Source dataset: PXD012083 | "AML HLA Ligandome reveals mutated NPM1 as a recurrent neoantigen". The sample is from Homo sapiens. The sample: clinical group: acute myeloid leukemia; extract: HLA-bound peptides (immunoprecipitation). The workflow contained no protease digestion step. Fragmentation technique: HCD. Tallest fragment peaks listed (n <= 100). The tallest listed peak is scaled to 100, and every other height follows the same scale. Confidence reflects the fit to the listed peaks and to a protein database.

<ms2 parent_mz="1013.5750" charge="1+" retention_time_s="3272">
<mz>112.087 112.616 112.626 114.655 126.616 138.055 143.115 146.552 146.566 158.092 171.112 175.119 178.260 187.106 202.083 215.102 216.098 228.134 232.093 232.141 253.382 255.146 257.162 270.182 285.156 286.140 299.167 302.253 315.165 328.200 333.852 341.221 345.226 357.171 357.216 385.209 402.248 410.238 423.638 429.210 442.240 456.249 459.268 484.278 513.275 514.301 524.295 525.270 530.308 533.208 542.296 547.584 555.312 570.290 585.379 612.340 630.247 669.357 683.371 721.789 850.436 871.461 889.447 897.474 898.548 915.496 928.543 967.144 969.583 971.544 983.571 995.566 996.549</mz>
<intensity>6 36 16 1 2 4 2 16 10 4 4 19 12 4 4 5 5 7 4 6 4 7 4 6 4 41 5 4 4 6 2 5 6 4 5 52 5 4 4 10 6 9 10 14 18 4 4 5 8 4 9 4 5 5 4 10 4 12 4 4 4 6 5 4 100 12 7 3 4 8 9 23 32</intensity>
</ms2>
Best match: DVAVVAGGLGR
Estimated confidence: 0.99
Next best: none
PTMs: none | Calculated mass: 1012.5665 Da | Bond coverage: 10 of 10 | Protein match: V-type proton ATPase subunit S1 (ATP6AP1, Q15904) | Residues: 232-242 | Protein's organism: Homo sapiens | Precursor neutral mass: 1012.568 Da | Order not shown by the fragments: none
Ion assignments:
mz,ion
112.087,imm. R-NH3
171.112,VA internal
175.119,y1
187.106,a2
215.102,b2
228.134,VAG internal
232.141,y2
270.182,VAV internal
285.156,VAGG internal
286.140,b3
341.221,AVVA internal
345.226,y3
357.216,a4
385.209,b4
402.248,y4
442.240,y5-NH3
459.268,y5
484.278,b5
513.275,y6-NH3
530.308,y6
555.312,b6
612.340,b7
669.357,b8
898.548,y10
995.566,precursor-H2O
996.549,precursor-NH3